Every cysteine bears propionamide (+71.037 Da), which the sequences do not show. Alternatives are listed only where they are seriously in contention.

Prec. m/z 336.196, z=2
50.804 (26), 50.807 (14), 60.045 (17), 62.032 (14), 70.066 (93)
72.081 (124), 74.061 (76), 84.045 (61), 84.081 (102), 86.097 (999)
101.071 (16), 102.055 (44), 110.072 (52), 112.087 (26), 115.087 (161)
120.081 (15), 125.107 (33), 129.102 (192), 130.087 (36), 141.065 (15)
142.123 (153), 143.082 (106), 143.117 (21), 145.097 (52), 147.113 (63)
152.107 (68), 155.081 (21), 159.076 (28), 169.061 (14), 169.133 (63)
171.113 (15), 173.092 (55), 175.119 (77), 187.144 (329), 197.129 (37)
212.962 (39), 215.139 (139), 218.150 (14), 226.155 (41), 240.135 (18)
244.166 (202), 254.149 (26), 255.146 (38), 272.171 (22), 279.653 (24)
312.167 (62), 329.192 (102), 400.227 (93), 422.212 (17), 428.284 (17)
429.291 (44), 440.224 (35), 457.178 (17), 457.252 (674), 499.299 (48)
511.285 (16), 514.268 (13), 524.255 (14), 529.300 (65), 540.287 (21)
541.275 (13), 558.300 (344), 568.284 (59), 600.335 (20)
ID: LTGAGPR
Estimated probability: 95%
Formula: C28H50N10O9; Calculated mass: 670.3762 Da; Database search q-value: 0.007; Residues the ladder does not order: G3-A4
Peak assignments:
  70.066 imm. P
  74.061 imm. T
  86.097 imm. L/I
  112.087 imm. R-NH3
  141.065 internal TG-H2O
  155.081 internal GP
  159.076 internal TG
  175.119 y1
  187.144 a2
  197.129 b2-H2O
  215.139 b2
  244.166 a3
  254.149 b3-H2O
  255.146 y2-NH3
  272.171 y2
  279.653 y6^2+
  312.167 y3-NH3
  329.192 y3
  440.224 y5-NH3
  457.252 y5
  540.287 y6-H2O
  541.275 y6-NH3
  558.300 y6

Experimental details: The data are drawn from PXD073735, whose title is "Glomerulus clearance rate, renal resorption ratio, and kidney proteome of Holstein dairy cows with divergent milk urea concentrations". Source species: Bos taurus. Conditions of this sample: strain: German Holstein; material: kidney cortex and medulla; medium: total mixed ration, 15% crude protein. The sample was digested using trypsin. Note that the instrument was Q Exactive HF.